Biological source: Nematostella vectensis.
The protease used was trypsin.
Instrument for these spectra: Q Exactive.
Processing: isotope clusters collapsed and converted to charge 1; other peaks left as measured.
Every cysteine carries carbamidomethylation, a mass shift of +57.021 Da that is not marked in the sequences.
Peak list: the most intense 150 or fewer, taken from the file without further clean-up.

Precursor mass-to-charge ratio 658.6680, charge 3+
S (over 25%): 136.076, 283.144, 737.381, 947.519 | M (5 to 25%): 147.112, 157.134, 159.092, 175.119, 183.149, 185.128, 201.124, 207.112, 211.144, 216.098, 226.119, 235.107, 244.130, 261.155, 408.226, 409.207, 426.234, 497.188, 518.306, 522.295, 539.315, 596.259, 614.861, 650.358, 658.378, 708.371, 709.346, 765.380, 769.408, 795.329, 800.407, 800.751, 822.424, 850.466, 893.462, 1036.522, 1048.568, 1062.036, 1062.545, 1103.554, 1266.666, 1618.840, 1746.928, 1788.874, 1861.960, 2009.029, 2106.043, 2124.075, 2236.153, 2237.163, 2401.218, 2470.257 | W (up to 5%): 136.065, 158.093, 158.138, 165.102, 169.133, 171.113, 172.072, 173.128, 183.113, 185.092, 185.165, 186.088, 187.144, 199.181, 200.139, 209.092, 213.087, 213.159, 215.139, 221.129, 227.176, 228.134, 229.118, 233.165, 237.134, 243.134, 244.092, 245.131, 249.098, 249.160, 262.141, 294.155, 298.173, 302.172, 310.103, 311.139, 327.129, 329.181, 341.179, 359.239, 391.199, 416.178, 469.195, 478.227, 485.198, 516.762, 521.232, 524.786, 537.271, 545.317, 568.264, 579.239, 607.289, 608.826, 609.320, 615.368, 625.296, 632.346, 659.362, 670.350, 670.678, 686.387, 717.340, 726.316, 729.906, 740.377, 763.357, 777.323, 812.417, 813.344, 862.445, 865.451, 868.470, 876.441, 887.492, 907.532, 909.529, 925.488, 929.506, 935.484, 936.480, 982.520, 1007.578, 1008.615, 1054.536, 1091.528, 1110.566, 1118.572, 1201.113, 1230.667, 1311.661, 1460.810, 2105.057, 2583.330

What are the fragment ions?
147.112 y(1)+, 262.141 y(2)+, 409.207 y(3)+, 522.295 y(4)+, 650.358 y(5)+, 737.381 y(6)+, 850.466 y(7)+, 947.519 y(8)+, 1048.568 y(9)+, 524.786 y(9)++, 311.139 b(2)+, 726.316 b(7)+, 813.344 b(8)+, 244.130 y(2)-H2O+, 391.199 y(3)-H2O+, 632.346 y(5)-H2O+, 929.506 y(8)-H2O+, 1230.667 y(11)-H2O+, 795.329 b(8)-H2O+, 283.144 a(2)+, 244.092 internal GGE, 302.172 internal SLT, 329.181 internal LSQ, 426.234 internal PLSQ, 539.315 internal PLSQL, 686.387 internal PLSQLF, 136.076 imm Y, 245.131 y(2)-H2O+ isotope

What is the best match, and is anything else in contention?
FYGGETASLTPLSQLFDK 99%

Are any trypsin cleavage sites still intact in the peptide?
None present.

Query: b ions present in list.
b2, b7 and b8.